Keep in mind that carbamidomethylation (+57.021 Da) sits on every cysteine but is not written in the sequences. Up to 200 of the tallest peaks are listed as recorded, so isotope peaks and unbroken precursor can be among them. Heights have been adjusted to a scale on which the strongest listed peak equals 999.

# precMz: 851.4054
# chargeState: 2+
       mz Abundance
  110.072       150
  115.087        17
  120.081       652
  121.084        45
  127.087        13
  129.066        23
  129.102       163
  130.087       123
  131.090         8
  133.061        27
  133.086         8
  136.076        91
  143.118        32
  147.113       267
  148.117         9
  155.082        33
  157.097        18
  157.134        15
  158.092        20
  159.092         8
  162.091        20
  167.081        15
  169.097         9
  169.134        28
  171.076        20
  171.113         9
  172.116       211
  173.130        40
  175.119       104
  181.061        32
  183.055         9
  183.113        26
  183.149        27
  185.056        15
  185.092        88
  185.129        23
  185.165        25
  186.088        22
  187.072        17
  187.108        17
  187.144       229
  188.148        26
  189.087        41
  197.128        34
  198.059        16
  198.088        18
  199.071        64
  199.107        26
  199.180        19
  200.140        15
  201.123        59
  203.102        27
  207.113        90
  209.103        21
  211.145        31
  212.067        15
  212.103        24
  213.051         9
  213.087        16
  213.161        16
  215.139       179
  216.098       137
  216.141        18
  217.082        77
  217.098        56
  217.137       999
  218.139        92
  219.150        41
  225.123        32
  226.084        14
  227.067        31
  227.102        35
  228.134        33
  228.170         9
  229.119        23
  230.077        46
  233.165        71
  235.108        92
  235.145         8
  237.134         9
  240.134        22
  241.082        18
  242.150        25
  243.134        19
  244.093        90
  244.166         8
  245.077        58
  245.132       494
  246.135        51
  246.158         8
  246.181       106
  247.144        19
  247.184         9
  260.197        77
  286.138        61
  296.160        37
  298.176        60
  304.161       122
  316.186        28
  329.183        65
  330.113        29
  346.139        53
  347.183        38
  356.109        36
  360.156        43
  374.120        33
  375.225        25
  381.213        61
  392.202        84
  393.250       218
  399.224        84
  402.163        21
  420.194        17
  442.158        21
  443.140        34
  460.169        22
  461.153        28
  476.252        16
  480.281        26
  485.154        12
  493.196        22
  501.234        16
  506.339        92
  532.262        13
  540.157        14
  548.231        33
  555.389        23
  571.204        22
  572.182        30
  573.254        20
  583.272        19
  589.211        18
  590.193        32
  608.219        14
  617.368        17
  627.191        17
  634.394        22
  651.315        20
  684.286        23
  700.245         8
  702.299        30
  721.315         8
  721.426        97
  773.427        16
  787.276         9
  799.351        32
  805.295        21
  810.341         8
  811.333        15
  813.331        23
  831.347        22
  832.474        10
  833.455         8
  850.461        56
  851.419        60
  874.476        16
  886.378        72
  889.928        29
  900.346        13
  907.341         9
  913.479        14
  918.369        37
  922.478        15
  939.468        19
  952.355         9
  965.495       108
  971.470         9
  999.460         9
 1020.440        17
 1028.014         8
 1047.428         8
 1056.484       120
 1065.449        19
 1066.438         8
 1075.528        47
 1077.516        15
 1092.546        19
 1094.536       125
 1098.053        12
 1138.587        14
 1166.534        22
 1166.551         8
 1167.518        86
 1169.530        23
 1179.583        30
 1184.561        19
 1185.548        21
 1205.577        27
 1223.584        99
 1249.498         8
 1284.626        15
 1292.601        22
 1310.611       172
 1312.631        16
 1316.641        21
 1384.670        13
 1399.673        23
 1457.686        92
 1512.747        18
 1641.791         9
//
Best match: MLFSEEDESQIFVK (confidence 99%)
Mods: none
Elemental formula: C76H116N16O26S
Calculated monoisotopic mass: 1700.7967 Da
Matched intensity: 52%
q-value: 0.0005
Organism: Spodoptera frugiperda
Neutral mass: 1700.796 Da
Order not shown by the fragments: M1-L2, D7-E8
Marked peaks: 147.113 = y1 | 246.181 = y2 | 393.250 = y3 | 506.339 = y4 | 634.394 = y5 | 721.426 = y6 | 965.495 = y8 | 1094.536 = y9 | 1223.584 = y10 | 1310.611 = y11 | 1457.686 = y12 | 245.132 = b2 | 392.202 = b3 | 129.102 = y1-H2O | 130.087 = y1-NH3 | 228.170 = y2-H2O | 617.368 = y5-NH3 | 1077.516 = y9-NH3 | 1205.577 = y10-H2O | 1292.601 = y11-H2O | 217.137 = a2 | 189.087 = SE-CO internal | 198.088 = SQ-H2O internal | 199.071 = SE-H2O internal | 207.113 = FS-CO internal | 216.098 = SQ internal | 217.082 = SE internal | 217.098 = FS-H2O internal | 219.150 = FV-CO internal | 227.067 = ED-H2O internal | 235.108 = FS internal | 242.150 = QI internal | 245.077 = ED internal | 247.144 = FV internal | 329.183 = SQI internal | 356.109 = EED-H2O internal | 374.120 = EED internal | 460.169 = DESQ internal | 461.153 = SEED internal | 476.252 = SQIF internal | 493.196 = FSEE internal | 120.081 = Imm-F | 121.084 = Imm-F isotope | 131.090 = y1-NH3 isotope | 148.117 = y1 isotope | 218.139 = a2 isotope | 246.135 = b2 isotope | 247.184 = y2 isotope

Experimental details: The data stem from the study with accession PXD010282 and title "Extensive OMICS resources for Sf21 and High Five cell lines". Species in the dataset: Spodoptera frugiperda and Trichoplusia ni. Sample details: strain: Sf21; material: cells; extract: tryptic peptides, high pH reversed-phase prefractionated; method: MaxQuant Andromeda peak list, HCD FTMS. Enzymatic digestion was performed using trypsin. The peak lists were processed by MaxQuant, which moves fragments of known charge to their 1+ m/z.